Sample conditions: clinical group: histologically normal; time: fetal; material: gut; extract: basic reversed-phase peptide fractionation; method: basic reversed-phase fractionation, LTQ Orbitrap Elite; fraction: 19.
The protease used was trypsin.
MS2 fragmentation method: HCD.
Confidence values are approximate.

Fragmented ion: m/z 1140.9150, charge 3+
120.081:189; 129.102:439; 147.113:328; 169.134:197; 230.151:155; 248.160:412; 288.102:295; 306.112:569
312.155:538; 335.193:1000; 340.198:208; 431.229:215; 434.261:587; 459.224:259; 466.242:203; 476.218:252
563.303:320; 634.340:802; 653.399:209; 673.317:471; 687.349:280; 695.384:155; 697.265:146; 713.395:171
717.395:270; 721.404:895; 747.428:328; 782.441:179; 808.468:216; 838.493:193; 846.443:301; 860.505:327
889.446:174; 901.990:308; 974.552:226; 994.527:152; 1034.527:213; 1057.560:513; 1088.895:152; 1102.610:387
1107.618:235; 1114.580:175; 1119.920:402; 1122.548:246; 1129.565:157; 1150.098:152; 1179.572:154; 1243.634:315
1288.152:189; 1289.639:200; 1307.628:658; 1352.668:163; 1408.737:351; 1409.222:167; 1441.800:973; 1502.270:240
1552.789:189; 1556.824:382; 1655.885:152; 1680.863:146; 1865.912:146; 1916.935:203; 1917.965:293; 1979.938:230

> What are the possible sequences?
1. GTM(ox)LGKIEFEGQPVDFVDPNKQNLIAEVSTK - 0.99

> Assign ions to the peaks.
| m/z | ion |
|---|---|
| 147.113 | y(1) +K |
| 248.160 | y(2) +T |
| 335.193 | y(3) +S |
| 434.261 | y(4) +V |
| 563.303 | y(5) +E |
| 634.340 | y(6) +A |
| 747.428 | y(7) +I |
| 860.505 | y(8) +L |
| 974.552 | y(9) +N |
| 1102.610 | y(10) +Q |
| 1441.800 | y(13) +PNK |
| 721.404 | y(13)^2 |
| 1556.824 | y(14) +D |
| 1655.885 | y(15) +V |
| 901.990 | y(16)^2 +F |
| 1057.560 | y(19)^2 +PVD |
| 1150.098 | y(21)^2 +GQ |
| 1288.152 | y(23)^2 +FE |
| 1352.668 | y(24)^2 +E |
| 1409.222 | y(25)^2 +I |
| 306.112 | b(3) +GTM(ox) |
| 476.218 | b(5) +LG |
| 717.395 | b(7) +KI |
| 846.443 | b(8) +E |
| 1122.548 | b(10) +FE |
| 1179.572 | b(11) +G |
| 1307.628 | b(12) +Q |
| 1979.938 | b(18) |
| 129.102 | y(1)-18 |
| 230.151 | y(2)-18 |
| 288.102 | b(3)-18 |
| 653.399 | b(7)-64 |
| 782.441 | b(8)-64 |
| 1243.634 | b(12)-64 |
| 312.155 | int(PVD) |
| 340.198 | int(PNK) |
| 459.224 | int(PVDF) |
| 673.317 | int(PVDFVD) |
| 695.384 | int(PNKQNL) |
| 120.081 | immonium F |

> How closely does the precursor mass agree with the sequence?
Expected m/z 1140.9167; deviation -1.5 ppm.

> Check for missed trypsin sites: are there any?
2 (after K6 and K21).

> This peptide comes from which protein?
Carbamoyl-phosphate synthase [ammonia], mitochondrial (CPS1, P31327), residues 177 to 207.